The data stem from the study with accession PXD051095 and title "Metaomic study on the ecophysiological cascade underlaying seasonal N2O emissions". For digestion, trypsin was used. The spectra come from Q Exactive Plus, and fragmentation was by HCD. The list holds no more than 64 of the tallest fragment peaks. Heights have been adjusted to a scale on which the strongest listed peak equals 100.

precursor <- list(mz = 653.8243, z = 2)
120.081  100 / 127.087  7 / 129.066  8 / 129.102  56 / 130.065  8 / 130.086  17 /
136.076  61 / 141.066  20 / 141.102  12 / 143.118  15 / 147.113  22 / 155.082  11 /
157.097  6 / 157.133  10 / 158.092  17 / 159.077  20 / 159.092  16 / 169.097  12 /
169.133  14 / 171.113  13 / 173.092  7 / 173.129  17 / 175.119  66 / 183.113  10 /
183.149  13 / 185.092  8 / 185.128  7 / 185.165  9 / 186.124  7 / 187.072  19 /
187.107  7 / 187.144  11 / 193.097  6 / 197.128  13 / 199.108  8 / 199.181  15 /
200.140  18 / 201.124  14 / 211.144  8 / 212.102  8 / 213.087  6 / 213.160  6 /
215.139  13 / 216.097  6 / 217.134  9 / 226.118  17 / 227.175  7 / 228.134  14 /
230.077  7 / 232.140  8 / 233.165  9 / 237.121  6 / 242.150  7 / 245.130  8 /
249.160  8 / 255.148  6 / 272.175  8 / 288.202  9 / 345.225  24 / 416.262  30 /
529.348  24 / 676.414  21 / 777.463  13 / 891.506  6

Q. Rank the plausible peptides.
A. GEDNNTFLAGIR - firm, 99%

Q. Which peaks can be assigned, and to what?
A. 120.081 is Imm-F, 158.092 is y1-NH3, 159.077 is a2, 175.119 is y1, 187.072 is b2, 242.150 is internal LAG, 288.202 is y2, 345.225 is y3, 416.262 is y4, 529.348 is y5, 676.414 is y6, 777.463 is y7, 891.506 is y8

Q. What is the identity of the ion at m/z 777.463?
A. What appears at m/z 777.463 is y7, namely the last 7 residues (TFLAGIR), charge 1+.

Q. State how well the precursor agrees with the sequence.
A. Error +2.1 ppm vs. calculated m/z 653.8229.

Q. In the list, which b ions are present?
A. b2.

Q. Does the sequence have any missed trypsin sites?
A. Missed cleavages: none.